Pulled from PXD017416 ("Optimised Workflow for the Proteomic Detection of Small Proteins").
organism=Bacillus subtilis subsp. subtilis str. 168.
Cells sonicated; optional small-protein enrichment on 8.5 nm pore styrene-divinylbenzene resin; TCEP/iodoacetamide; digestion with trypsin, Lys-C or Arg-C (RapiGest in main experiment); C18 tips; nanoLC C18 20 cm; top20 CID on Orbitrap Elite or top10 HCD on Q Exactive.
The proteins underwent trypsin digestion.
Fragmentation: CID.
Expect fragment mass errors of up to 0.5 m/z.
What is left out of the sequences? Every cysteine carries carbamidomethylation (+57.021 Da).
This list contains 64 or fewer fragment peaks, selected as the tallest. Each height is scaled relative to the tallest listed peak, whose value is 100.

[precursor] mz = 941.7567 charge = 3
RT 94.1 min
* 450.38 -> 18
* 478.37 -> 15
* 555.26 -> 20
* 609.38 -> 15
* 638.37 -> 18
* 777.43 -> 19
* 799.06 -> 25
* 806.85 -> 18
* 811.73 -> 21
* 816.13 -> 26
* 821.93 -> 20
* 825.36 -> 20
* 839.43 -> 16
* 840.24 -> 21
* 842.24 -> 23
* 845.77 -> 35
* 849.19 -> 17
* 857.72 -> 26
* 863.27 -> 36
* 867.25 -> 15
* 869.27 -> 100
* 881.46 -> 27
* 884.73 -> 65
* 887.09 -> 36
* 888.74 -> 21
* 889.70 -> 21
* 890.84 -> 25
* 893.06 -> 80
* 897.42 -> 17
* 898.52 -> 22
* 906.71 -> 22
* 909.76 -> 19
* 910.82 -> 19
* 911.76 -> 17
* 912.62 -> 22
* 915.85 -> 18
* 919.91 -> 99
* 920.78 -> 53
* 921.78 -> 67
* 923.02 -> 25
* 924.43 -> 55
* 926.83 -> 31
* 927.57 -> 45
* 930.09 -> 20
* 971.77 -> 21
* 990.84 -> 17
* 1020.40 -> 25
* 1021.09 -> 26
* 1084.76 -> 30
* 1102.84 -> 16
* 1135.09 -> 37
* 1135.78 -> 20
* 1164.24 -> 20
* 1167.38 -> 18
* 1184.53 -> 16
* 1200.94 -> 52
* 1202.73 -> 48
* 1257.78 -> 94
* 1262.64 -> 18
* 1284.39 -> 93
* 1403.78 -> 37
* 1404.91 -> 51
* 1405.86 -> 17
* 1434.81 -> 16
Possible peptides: {"(carb)-EHNMTEEEVNARLAAIETEDHAAAE": "low"}
Observed mass: 2822.248 Da
Assigned peaks:
555.26 b4+
799.06 b13++
821.93 b21+++
825.36 y8-H2O+ or b14-H2O++
845.77 b22+++
869.27 b23+++
884.73 y24+++
890.84 y17++
893.06 b24+++
926.83 b16++
990.84 b17++
1020.40 y19++
1084.76 y20++
1135.09 y21++
1200.94 y22++
1257.78 y23++